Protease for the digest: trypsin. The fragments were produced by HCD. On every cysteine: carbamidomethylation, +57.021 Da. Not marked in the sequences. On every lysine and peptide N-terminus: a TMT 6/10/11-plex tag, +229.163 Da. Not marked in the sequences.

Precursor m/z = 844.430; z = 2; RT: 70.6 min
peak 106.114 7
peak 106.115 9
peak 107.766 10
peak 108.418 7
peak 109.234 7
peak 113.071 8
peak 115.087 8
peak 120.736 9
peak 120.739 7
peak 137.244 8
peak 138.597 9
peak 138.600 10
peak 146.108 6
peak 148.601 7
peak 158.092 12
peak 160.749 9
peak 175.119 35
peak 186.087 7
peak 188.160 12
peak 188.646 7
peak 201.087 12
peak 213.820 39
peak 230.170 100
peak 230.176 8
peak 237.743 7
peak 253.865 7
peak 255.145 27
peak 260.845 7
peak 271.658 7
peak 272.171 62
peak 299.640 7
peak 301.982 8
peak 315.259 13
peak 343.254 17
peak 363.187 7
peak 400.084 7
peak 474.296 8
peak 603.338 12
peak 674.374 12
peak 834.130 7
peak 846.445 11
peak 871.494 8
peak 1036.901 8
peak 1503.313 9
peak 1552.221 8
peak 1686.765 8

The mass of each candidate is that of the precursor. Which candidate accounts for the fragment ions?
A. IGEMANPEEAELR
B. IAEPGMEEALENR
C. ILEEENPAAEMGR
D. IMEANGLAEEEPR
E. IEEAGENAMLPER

IMEANGLAEEEPR (D). Matched b and y ions by option: 2 for A, 2 for B, 3 for C, 6 for D and 2 for E.

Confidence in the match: almost certain
Peak labels:
175.12  y1
272.17  y2
343.25  b1
474.30  b2
603.34  b3
674.37  b4
158.09  y1-NH3
255.15  y2-NH3
315.26  a1
230.17  cleaved tag